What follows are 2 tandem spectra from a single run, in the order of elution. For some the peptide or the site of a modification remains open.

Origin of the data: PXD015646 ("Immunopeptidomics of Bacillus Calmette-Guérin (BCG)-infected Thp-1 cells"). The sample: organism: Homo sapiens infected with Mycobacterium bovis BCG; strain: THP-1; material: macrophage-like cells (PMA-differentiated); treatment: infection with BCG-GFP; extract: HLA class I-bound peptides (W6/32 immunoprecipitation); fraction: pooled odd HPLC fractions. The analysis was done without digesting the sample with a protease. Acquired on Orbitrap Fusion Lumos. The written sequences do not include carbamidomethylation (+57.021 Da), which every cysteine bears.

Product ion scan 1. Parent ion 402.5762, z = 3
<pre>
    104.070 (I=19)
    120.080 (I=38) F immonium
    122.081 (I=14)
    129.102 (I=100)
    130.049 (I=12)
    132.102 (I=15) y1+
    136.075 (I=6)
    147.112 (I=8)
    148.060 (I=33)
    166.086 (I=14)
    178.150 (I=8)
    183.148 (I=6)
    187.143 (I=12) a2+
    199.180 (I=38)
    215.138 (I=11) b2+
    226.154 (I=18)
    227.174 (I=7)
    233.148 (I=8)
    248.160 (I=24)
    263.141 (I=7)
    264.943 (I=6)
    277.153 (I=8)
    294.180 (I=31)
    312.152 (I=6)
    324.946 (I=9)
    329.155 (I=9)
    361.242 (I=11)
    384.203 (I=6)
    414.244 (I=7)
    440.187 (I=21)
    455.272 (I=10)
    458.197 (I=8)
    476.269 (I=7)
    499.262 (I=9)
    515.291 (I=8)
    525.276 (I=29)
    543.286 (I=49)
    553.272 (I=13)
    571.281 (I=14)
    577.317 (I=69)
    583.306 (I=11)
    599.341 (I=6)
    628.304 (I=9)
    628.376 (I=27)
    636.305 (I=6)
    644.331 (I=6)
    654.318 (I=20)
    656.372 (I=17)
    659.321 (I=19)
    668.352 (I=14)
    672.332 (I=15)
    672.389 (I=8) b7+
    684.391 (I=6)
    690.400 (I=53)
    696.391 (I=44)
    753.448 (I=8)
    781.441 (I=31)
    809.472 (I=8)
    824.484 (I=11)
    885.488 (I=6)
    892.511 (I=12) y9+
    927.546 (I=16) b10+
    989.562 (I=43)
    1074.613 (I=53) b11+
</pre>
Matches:
- TLVSLGTLAAFL	35%

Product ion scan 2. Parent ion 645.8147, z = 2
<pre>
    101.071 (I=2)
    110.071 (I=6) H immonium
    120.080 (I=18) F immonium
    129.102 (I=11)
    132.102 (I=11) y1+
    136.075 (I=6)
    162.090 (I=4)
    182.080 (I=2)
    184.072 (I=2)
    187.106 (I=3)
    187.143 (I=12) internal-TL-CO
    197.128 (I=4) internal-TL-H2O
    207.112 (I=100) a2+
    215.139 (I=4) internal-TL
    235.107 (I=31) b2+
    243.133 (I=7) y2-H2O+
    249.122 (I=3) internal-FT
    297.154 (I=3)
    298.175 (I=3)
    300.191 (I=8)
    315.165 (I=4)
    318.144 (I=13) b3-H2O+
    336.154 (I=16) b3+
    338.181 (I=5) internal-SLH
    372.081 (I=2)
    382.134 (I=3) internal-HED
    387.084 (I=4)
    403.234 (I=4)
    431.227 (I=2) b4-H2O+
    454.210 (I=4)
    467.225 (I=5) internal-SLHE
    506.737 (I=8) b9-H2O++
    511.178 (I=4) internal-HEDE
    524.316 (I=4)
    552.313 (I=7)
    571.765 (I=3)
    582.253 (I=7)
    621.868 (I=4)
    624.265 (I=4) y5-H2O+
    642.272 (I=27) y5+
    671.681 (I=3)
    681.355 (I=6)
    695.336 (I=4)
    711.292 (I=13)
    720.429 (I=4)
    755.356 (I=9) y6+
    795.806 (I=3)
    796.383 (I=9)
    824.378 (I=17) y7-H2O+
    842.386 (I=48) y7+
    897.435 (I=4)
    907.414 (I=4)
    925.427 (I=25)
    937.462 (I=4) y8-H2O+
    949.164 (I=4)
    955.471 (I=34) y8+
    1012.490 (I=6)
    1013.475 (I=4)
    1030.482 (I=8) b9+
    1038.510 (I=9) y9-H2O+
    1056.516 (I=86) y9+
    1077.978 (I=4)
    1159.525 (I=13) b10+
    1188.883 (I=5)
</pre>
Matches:
- SFTLSLHEDEL	99%